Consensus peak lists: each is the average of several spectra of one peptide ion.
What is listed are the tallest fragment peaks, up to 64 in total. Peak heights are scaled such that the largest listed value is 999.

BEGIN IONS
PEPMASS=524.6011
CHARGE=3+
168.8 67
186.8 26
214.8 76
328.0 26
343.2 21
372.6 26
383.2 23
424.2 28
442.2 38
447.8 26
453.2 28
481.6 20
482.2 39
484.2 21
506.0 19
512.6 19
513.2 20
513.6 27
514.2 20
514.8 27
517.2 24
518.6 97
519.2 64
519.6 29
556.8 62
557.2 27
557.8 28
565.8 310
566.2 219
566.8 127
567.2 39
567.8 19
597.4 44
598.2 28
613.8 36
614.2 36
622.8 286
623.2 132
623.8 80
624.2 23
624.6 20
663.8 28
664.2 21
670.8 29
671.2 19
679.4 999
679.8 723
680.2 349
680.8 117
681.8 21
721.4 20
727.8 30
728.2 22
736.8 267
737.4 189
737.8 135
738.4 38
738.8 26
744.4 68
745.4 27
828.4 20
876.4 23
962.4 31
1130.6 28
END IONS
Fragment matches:
y3 +HVK: 383.2
y4 +V: 482.2
y5 +D: 597.4
y6 +F: 744.4
y8 +SM: 962.4
y9^2+ +A: 517.2
y10 +P: 1130.6
y10^2+: 565.8
y11^2+ +N: 622.8
y12^2+ +I: 679.4
y13^2+ +D: 736.8
b4: 442.2
b8: 828.4
b12^2+: 663.8
b4-H2O: 424.2
precursor-H2O^3+: 518.6
y6 13C: 745.4
Proposed peptides: {"VDINPASMFDVHVK": "99%"}
Chemical formula: C70H110N18O21S | Explained intensity: 42% | Bond coverage: 11 of 13 | Order taken from the database: S7-M8, V13-K14

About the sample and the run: Source species: Danio rerio. These are CID spectra. Fragment tolerance: 0.5 m/z.